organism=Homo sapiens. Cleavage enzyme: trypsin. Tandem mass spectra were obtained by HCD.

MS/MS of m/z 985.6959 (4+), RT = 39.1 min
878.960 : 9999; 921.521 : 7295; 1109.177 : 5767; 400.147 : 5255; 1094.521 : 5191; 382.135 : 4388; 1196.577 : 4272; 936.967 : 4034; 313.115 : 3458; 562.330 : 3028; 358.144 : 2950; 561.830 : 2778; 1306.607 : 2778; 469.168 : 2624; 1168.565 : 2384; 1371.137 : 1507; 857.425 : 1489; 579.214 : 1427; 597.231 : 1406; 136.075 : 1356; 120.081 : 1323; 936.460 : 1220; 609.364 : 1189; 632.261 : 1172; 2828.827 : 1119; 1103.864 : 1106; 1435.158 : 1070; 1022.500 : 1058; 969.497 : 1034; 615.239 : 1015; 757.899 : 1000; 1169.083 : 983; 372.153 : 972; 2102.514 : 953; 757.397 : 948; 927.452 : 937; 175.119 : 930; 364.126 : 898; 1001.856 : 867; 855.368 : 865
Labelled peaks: [(175.12, "y1 +R"), (561.83, "y10^2"), (878.96, "y16^2"), (936.46, "y17^2 +D"), (1022.50, "y19^2 +GD"), (1094.52, "y21^2 +GS"), (1196.58, "y23^2 +GF"), (1306.61, "y25^2 +GY"), (1371.14, "y26^2 +E"), (1435.16, "y27^2 +Q"), (1109.18, "y31^3"), (313.12, "b4"), (400.15, "b5 +S"), (615.24, "b7 +SQ"), (382.14, "b5-H2O"), (469.17, "b6-H2O"), (597.23, "b7-H2O"), (372.15, "a5"), (358.14, "internal PME"), (120.08, "imm. F"), (136.08, "imm. Y"), (562.33, "y10^2 isotope")]
Call: (pyro)-QGSGSSQPMEVQEGYGFGSGDDPYSSAEPHVSGVKRSR
Conf.: good, 90%
Modified residues: cyclisation to pyroglutamate on the N-terminus
Elemental formula: C165H247N49O62S
Calculated monoisotopic mass: 3938.7402 Da
Precursor mass error: +3.6 ppm
Share of listed intensity explained: 68%
Backbone bonds with an ion: 13 of 37
Source protein: Transcription intermediary factor 1-beta (TRIM28, Q13263)
Location: 435-472